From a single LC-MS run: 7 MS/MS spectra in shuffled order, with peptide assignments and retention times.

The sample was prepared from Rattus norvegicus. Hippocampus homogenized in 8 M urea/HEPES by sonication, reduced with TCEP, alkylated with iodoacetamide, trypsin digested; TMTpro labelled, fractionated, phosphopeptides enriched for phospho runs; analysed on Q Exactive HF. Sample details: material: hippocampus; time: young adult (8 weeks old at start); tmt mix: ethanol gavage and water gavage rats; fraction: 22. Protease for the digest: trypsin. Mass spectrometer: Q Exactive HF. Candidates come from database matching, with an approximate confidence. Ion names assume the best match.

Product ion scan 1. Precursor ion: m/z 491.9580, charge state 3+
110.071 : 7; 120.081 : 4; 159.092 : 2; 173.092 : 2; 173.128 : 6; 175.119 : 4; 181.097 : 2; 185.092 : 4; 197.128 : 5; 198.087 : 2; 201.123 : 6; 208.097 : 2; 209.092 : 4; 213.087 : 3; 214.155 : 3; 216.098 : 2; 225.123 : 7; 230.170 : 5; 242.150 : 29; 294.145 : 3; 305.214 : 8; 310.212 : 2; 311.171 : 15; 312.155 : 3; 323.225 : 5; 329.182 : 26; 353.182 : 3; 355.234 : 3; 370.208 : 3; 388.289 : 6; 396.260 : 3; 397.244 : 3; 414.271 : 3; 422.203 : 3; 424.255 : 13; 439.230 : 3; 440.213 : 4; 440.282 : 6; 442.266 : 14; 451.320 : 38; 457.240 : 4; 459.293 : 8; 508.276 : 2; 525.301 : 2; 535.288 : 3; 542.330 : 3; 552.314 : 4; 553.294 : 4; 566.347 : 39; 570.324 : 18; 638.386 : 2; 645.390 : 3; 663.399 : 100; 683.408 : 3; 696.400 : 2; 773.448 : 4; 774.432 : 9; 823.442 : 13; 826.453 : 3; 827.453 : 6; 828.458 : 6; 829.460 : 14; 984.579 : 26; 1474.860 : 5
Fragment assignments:
* 451.320 = y1
* 566.347 = y2
* 663.399 = y3
* 242.150 = b2
* 329.182 = b3
* 442.266 = b4
* 570.324 = b5
* 683.408 = b6
* 645.390 = y3-H2O
* 773.448 = y4-H2O
* 774.432 = y4-NH3
* 225.123 = b2-NH3
* 311.171 = b3-H2O
* 312.155 = b3-NH3
* 424.255 = b4-H2O
* 552.314 = b5-H2O
* 553.294 = b5-NH3
* 214.155 = a2
* 414.271 = a4
* 542.330 = a5
* 173.128 = int SL-CO
* 185.092 = int PD-CO
* 198.087 = int QS-H2O
* 201.123 = int SL
* 213.087 = int PD
* 216.098 = int QS
* 355.234 = int LQL
* 370.208 = int QLQ
* 457.240 = int QSLQ
* 305.214 = intact tag
Suggested sequence: LQSLQLQPDK[TMTpro]
How sure: almost certain
RT (min): 51.0

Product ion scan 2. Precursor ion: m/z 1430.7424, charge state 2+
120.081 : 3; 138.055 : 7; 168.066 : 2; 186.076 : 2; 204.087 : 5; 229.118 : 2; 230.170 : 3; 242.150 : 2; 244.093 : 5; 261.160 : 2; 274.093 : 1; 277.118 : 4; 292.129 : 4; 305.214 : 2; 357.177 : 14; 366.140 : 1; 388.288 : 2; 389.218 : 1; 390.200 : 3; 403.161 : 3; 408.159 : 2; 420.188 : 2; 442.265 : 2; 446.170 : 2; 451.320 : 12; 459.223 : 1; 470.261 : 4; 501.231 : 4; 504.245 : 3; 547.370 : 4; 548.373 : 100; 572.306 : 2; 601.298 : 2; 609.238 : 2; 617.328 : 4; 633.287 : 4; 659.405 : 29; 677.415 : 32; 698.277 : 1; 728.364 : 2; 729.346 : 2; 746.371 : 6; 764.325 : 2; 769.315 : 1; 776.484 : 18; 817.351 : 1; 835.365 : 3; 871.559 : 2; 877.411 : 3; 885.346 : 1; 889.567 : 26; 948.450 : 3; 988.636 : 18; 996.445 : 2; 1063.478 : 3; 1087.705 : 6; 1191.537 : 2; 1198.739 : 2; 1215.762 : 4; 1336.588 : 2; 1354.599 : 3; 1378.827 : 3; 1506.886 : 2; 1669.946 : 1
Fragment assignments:
* 451.320 = y1
* 548.373 = y2
* 677.415 = y3
* 776.484 = y4
* 889.567 = y5
* 988.636 = y6
* 1087.705 = y7
* 1215.762 = y8
* 1378.827 = y9
* 1506.886 = y10
* 1669.946 = y11
* 229.118 = b2
* 357.177 = b3
* 470.261 = b4
* 617.328 = b5
* 746.371 = b6
* 877.411 = b7
* 948.450 = b8
* 1063.478 = b9
* 1191.537 = b10
* 1354.599 = b11
* 659.405 = y3-H2O
* 871.559 = y5-H2O
* 1198.739 = y8-NH3
* 728.364 = b6-H2O
* 729.346 = b6-NH3
* 1336.588 = b11-H2O
* 442.265 = a4
* 242.150 = int QL
* 244.093 = int DQ
* 261.160 = int LF
* 277.118 = int FE
* 292.129 = int QY
* 389.218 = int QLF
* 390.200 = int LFE
* 408.159 = int FEM
* 420.188 = int QYQ
* 446.170 = int MADQ
* 504.245 = int DQLF
* 120.081 = imm(F)
* 305.214 = intact tag
Suggested sequence: LDQLFEMADQYQYQVVLVEPK[TMTpro]
How sure: almost certain
RT (min): 97.6

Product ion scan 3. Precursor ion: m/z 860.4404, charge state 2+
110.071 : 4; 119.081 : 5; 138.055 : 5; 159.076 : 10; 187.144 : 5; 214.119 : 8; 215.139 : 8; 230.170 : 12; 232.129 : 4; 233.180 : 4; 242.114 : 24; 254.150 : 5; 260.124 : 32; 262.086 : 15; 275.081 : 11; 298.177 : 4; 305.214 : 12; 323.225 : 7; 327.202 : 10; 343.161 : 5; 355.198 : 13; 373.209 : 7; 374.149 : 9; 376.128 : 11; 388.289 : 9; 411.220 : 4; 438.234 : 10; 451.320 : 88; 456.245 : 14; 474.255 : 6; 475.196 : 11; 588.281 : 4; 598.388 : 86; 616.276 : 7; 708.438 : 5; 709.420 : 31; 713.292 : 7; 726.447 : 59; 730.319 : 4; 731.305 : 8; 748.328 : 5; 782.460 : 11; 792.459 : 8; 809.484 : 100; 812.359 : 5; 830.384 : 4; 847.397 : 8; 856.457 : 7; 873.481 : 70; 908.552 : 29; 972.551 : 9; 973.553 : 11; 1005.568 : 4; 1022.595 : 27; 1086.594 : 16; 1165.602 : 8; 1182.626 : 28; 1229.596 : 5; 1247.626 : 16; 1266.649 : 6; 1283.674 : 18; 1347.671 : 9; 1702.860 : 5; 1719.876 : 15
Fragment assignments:
* 451.320 = y1
* 598.388 = y2
* 726.447 = y3
* 873.481 = y4
* 972.551 = y5
* 1086.594 = y6
* 1347.671 = y8
* 159.076 = b2
* 260.124 = b3
* 373.209 = b4
* 474.255 = b5
* 748.328 = b7
* 847.397 = b8
* 708.438 = y3-H2O
* 709.420 = y3-NH3
* 809.484 = y4-CH4SO
* 856.457 = y4-NH3
* 908.552 = y5-CH4SO
* 1022.595 = y6-CH4SO
* 1182.626 = y7-CH4SO
* 1229.596 = y7-NH3
* 1283.674 = y8-CH4SO
* 242.114 = b3-H2O
* 355.198 = b4-H2O
* 456.245 = b5-H2O
* 616.276 = b6-H2O
* 730.319 = b7-H2O
* 731.305 = b7-NH3
* 232.129 = a3
* 1719.876 = parent
* 187.144 = int TL-CO
* 214.119 = int NV
* 215.139 = int TL
* 262.086 = int TC[Carbamidomethyl]
* 275.081 = int C[Carbamidomethyl]N
* 374.149 = int C[Carbamidomethyl]NV
* 376.128 = int TC[Carbamidomethyl]N
* 475.196 = int TC[Carbamidomethyl]NV
* 305.214 = intact tag
Suggested sequence: TGTLTC[Carbamidomethyl]NVM[Oxidation]QFK[TMTpro]
How sure: almost certain
RT (min): 49.8

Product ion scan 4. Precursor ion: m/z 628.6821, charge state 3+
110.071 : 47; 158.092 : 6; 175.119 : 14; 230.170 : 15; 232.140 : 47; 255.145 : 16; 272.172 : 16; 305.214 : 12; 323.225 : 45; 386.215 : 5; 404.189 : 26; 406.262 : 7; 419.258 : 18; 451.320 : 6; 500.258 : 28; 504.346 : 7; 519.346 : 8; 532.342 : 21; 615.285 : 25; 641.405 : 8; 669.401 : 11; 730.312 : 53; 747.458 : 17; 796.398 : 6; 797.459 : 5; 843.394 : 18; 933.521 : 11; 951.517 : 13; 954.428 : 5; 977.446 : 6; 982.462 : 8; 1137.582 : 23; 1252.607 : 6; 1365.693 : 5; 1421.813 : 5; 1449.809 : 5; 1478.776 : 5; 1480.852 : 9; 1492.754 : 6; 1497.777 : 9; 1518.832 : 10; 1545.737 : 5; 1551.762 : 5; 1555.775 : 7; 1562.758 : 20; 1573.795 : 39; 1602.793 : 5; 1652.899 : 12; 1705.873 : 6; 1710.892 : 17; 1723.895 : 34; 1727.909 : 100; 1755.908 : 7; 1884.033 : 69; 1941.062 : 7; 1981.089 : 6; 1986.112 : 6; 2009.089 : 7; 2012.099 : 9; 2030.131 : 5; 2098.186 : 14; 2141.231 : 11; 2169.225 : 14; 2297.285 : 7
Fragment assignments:
* 175.119 = y1
* 232.140 = y2
* 404.189 = y4
* 951.517 = y6
* 1137.582 = y8
* 1252.607 = y9
* 1365.693 = y10
* 1478.776 = y11
* 406.262 = b1
* 519.346 = b2
* 747.458 = b4
* 933.521 = b6
* 1480.852 = b8
* 1652.899 = b10
* 158.092 = y1-NH3
* 1884.033 = parent
* 305.214 = intact tag
Suggested sequence: [TMTpro]-TIIN[Deamidated]ADK[TMTpro]DGDGR
How sure: almost certain
RT (min): 42.2

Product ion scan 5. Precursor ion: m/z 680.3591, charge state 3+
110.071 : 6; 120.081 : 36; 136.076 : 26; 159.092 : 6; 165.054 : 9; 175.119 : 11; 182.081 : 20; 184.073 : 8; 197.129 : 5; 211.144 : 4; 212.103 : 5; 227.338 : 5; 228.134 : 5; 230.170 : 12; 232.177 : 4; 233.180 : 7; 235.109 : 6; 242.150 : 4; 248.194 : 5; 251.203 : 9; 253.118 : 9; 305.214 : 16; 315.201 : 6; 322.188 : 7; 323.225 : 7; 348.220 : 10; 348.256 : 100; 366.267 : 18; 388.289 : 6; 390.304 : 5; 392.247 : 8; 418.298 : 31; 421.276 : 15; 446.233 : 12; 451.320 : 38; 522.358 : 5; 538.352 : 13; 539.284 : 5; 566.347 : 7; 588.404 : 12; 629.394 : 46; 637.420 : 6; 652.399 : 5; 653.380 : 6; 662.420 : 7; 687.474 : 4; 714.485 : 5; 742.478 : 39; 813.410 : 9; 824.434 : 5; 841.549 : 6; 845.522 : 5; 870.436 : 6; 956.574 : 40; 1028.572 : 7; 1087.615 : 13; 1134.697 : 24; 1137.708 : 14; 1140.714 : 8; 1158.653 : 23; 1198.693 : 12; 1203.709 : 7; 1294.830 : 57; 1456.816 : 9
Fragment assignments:
* 182.081 = y1
* 253.118 = y2
* 418.298 = b1
* 629.394 = b3
* 742.478 = b4
* 841.549 = b5
* 956.574 = b6
* 1087.615 = b7
* 1158.653 = b8
* 1456.816 = b11
* 235.109 = y2-H2O
* 390.304 = a1
* 714.485 = a4
* 242.150 = int VAA
* 539.284 = int PNLVD
* 136.076 = imm(Y)
* 305.214 = intact tag
Suggested sequence: [TMTpro]-LPNLVDMAAQVAAGMAY
How sure: almost certain
RT (min): 108.3

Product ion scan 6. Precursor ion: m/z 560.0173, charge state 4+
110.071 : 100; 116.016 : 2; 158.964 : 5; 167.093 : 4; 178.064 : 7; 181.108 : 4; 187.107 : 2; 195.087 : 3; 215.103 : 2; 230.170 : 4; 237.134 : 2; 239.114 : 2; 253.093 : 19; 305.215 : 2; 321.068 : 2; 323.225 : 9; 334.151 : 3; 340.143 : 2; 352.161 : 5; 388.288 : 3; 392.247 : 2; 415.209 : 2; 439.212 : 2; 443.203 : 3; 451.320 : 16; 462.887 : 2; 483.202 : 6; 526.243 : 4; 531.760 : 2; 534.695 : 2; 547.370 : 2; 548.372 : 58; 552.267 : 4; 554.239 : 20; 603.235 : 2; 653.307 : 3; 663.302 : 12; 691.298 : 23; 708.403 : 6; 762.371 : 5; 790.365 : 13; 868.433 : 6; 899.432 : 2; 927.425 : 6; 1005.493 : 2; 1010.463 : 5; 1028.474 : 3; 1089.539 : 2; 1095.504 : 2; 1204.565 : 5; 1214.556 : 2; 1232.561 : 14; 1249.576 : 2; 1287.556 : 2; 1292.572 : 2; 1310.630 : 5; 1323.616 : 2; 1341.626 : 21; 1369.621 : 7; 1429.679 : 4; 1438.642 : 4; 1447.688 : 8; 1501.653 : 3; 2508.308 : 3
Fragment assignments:
* 451.320 = y1
* 548.372 = y2
* 708.403 = y3
* 868.433 = y4
* 1005.493 = y5
* 531.760 = y6^2
* 1310.630 = y8
* 1447.688 = y9
* 253.093 = b2
* 352.161 = b3
* 483.202 = b4
* 554.239 = b5
* 691.298 = b6
* 790.365 = b7
* 927.425 = b8
* 1028.474 = b9
* 1232.561 = b11
* 1369.621 = b12
* 1429.679 = y9-H2O
* 334.151 = b3-H2O
* 1010.463 = b9-H2O
* 1214.556 = b11-H2O
* 526.243 = a5
* 663.302 = a6
* 762.371 = a7
* 899.432 = a8
* 1204.565 = a11
* 1341.626 = a12
* 167.093 = int GH-CO
* 187.107 = int DV-CO
* 195.087 = int GH
* 215.103 = int DV
* 237.134 = int HV
* 239.114 = int HT
* 321.068 = int C[Carbamidomethyl]C[Carbamidomethyl]
* 340.143 = int MAH
* 439.212 = int VMAH
* 443.203 = int HTFG
* 110.071 = imm(H)
* 305.215 = intact tag
Suggested sequence: HDVMAHVHTFGHC[Carbamidomethyl]C[Carbamidomethyl]PK[TMTpro]
How sure: almost certain
RT (min): 26.6

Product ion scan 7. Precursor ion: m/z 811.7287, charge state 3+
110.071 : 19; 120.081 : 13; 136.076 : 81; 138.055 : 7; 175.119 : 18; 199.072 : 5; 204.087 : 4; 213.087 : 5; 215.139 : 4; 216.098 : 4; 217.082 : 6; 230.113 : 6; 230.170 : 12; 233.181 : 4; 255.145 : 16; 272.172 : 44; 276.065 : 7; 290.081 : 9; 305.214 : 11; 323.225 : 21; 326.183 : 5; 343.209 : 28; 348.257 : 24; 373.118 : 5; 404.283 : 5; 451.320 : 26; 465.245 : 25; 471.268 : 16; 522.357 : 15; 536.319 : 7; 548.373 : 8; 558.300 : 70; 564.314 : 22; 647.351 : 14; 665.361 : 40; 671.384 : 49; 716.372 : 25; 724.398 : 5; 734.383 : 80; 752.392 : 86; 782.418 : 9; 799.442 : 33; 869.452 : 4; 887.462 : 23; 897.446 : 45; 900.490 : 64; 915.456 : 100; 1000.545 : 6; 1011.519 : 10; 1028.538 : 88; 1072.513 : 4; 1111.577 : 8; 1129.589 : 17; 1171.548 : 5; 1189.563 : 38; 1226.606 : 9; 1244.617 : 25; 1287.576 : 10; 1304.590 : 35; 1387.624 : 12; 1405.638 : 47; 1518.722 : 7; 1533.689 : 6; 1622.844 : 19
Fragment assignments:
* 175.119 = y1
* 272.172 = y2
* 343.209 = y3
* 471.268 = y4
* 558.300 = y5
* 671.384 = y6
* 799.442 = y7
* 900.490 = y8
* 1189.563 = y10
* 1304.590 = y11
* 1405.638 = y12
* 1518.722 = y13
* 465.245 = b1
* 564.314 = b2
* 665.361 = b3
* 752.392 = b4
* 915.456 = b5
* 1028.538 = b6
* 1129.589 = b7
* 1244.617 = b8
* 1533.689 = b10
* 255.145 = y2-NH3
* 326.183 = y3-NH3
* 782.418 = y7-NH3
* 1011.519 = y9-H2O
* 1171.548 = y10-H2O
* 1287.576 = y11-NH3
* 1387.624 = y12-H2O
* 647.351 = b3-H2O
* 734.383 = b4-H2O
* 897.446 = b5-H2O
* 1111.577 = b7-H2O
* 1226.606 = b8-H2O
* 536.319 = a2
* 724.398 = a4
* 887.462 = a5
* 1000.545 = a6
* 199.072 = int TD-H2O
* 215.139 = int LT
* 216.098 = int SQ
* 217.082 = int TD
* 230.113 = int TQ
* 276.065 = int DC[Carbamidomethyl]
* 290.081 = int C[Carbamidomethyl]E
* 136.076 = imm(Y)
* 305.214 = intact tag
Suggested sequence: [TMTpro]-C[Carbamidomethyl]VTSYLTDC[Carbamidomethyl]ETQLSQAPR
How sure: almost certain
RT (min): 71.2